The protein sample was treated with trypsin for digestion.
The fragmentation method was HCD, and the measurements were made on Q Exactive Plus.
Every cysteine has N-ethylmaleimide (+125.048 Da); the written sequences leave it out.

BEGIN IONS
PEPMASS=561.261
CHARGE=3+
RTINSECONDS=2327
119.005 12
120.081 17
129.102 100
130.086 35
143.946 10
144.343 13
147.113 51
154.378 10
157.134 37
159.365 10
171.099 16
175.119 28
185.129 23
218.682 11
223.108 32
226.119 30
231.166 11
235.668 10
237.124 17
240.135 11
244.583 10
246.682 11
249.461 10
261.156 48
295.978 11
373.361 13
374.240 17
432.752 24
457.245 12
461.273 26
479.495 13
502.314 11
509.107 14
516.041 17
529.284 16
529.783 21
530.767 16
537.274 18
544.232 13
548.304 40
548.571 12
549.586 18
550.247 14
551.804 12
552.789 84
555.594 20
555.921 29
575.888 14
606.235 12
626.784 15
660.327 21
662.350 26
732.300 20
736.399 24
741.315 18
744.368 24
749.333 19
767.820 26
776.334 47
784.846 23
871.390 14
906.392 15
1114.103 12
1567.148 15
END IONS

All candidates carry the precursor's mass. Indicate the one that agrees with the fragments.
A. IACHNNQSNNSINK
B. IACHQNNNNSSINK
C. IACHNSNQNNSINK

Option: B; peptide: IACHQNNNNSSINK. Matched fragment ions of the b and y series: 9 for A, 11 for B and 8 for C.

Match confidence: 0.99
Annotation:
129.102	y1-H2O
130.086	y1-NH3
147.113	y1
157.134	a2
185.129	b2
261.156	y2
374.240	y3
461.273	y4
548.304	y5
550.247	b4
555.594	p-NH3^3+
626.784	y11-NH3^2+
662.350	y6
749.333	y12^2+
776.334	y13-NH3^2+
784.846	y13^2+
906.392	b7